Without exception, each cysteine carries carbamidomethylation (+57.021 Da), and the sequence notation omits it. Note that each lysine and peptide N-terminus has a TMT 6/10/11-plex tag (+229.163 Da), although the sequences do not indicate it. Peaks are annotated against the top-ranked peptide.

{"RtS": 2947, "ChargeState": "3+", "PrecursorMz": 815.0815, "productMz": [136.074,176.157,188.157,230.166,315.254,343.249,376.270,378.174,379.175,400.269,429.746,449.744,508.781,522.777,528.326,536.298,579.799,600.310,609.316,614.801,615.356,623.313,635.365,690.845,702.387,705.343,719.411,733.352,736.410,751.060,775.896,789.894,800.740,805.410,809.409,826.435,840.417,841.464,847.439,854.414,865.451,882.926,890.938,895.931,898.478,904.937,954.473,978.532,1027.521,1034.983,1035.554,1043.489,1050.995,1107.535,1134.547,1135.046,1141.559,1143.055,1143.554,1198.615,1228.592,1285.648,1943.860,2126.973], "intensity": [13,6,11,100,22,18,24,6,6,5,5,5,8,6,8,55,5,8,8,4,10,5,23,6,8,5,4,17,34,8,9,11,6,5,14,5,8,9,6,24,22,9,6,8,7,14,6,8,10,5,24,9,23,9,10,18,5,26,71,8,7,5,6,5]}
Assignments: 376.270 -> y1+; 536.298 -> y2+; 635.365 -> y3+; 736.410 -> y4+; 865.451 -> y5+; 978.532 -> y6+; 1035.554 -> y7+; 1198.615 -> y8+; 1285.648 -> y9+; 1050.995 -> y18++; 343.249 -> b1+; 400.269 -> b2+; 528.326 -> b4+; 615.356 -> b5+; 702.387 -> b6+; 429.746 -> b7++; 522.777 -> b9++; 579.799 -> b10++; 623.313 -> b11++; 733.352 -> b13++; 789.894 -> b14++; 854.414 -> b15++; 904.937 -> b16++; 954.473 -> b17++; 847.439 -> y5-H2O+; 841.464 -> b7-NH3+; 898.478 -> b8-NH3+; 449.744 -> b8-NH3++; 1027.521 -> b9-NH3+; 1141.559 -> b10-NH3+; 1228.592 -> b11-NH3+; 614.801 -> b11-NH3++; 895.931 -> b16-H2O++; 315.254 -> a1+; 809.409 -> prec-NH3+++; 136.074 -> Imm-Y; 230.166 -> whole tag
Assignment: IGGASSRGENSYGLETVCK (99%)
Mods: only the fixed ones; Elemental formula: C97[13C]8H173N27[15N]2O35S; Calculated monoisotopic mass: 2442.2579 Da; Mass error: -14.4 ppm; Backbone bonds with an ion: 16 of 18; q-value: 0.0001; Observed mass: 2442.223 Da

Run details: The sample was taken from Mus musculus. Conditions of this sample: run type: fraction series; material: striatum; mixed conditions: vehicle + L-dopa and sitagliptin + L-dopa; fraction: fraction 01. Protein cleavage by trypsin. Instrument used: Orbitrap Exploris 240. Fragmentation used: HCD.